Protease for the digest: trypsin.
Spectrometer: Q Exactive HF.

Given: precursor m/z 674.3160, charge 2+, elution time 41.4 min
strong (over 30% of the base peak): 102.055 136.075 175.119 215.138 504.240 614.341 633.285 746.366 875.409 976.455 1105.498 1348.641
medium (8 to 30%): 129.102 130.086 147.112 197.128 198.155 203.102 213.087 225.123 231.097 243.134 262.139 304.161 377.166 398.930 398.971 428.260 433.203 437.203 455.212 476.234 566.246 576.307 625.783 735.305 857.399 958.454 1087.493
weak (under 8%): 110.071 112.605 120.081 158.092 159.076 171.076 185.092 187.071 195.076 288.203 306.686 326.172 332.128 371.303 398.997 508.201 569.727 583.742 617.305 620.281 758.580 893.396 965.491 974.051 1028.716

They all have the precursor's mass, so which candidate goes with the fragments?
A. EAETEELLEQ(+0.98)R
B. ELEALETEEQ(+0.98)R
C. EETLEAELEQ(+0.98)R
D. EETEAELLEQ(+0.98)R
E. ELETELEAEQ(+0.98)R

The answer is E.

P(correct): 99%
Interpreted peaks: 746.366 (y6); 976.455 (y8); 1105.498 (y9); 215.138 (a2); 875.409 (y7); 633.285 (y5); 504.240 (y4); 175.119 (y1); 102.055 (a1); 304.161 (y2); 213.087 (int. ET-H2O); 243.134 (b2); 231.097 (int. ET); 225.123 (b2-H2O); 433.203 (y3); 857.399 (y7-H2O); 1087.493 (y9-H2O); 958.454 (y8-H2O); 203.102 (int. ET-CO); 455.212 (b4-H2O); 158.092 (y1-NH3)